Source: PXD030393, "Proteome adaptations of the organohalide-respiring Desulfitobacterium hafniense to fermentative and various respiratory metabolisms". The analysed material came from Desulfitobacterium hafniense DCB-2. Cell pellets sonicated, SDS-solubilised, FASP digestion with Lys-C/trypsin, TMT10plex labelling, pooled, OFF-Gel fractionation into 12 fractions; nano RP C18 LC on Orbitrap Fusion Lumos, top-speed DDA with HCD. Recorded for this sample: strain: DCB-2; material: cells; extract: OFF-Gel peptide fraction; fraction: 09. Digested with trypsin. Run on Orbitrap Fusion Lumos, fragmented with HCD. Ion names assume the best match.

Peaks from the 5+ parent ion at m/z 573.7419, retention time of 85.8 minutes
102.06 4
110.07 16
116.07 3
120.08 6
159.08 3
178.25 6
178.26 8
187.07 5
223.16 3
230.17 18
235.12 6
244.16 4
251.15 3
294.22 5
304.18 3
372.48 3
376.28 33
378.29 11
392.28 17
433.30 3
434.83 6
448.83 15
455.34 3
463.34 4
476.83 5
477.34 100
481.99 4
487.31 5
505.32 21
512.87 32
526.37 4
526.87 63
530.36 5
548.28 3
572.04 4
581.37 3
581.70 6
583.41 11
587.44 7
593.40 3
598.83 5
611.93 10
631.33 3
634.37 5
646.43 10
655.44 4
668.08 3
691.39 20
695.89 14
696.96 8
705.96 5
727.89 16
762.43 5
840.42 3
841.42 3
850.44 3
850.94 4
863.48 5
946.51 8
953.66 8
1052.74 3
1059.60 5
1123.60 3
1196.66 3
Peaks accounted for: 102.06 imm(E) | 110.07 imm(H) | 159.08 int(GE-CO) | 187.07 int(GE) | 223.16 int(HL-CO) | 230.17 cleaved tag | 235.12 int(PH) | 244.16 y2-H2O++ | 251.15 int(HL) | 294.22 b1++ | 376.28 y1+ | 392.28 b3++ | 448.83 b4++ | 477.34 b5++ | 487.31 y2-H2O+ | 505.32 y2+ | 526.87 b6++ | 581.37 b13+++ | 581.70 b13+++ isotope | 583.41 b7++ | 587.44 b1+ | 611.93 b8++ | 634.37 y3+ | 646.43 b9-H2O++ | 655.44 b9++ | 668.08 b15+++ | 691.39 y4+ | 695.89 y11-CH4SO++ | 696.96 b10-H2O++ | 705.96 b10++ | 727.89 y11++ | 762.43 y5+ | 850.44 y14++ | 850.94 y14++ isotope | 863.48 y6+ | 946.51 y7-CH4SO+ | 953.66 b5+ | 1052.74 b6+ | 1059.60 y8-CH4SO+ | 1123.60 y8+ | 1196.66 y9-CH4SO+
Peptide matches:
1. [+229.1629]-K[+229.1629]PVLGVIGSTPPHLM[+15.9949]TAGEEK[+229.1629]	confident
Molecular formula: C120[13C]12H221N28[15N]3O36S; Precursor error: +9.8 ppm; Intensity explained: 79%; Backbone bonds with an ion: 16 of 20; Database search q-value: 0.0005; Protein match: Peptidase M42 family protein (Dhaf_2768, B8FX73); Measured neutral mass: 2863.673 Da; Order not fixed by the main ion series: P2-V3, P11-H13, L14-M15